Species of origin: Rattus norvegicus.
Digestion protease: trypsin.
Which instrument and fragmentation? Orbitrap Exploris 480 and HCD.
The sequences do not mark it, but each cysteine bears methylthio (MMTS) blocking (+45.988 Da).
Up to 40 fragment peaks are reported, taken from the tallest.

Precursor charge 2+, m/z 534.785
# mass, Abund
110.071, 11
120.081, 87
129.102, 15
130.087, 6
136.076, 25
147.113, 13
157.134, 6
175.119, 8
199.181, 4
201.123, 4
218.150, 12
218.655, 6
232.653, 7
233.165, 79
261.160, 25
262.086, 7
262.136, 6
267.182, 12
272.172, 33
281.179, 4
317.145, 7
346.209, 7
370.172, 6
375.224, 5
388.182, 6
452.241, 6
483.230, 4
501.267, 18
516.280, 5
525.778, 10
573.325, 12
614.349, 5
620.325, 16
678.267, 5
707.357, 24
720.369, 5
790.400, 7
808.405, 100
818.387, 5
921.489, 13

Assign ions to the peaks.
147.113 y1; 262.136 y2; 375.224 y3; 620.325 y6; 707.357 y7; 808.405 y8; 921.489 y9; 261.160 b2; 129.102 y1-H2O; 130.087 y1-NH3; 790.400 y8-H2O; 452.241 y9-H2O++; 233.165 a2; 525.778 precursor-H2O++; 120.081 immonium F

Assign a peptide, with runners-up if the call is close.
FLTSSGTLDK (99%)

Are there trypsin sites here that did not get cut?
Zero.

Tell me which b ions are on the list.
b2.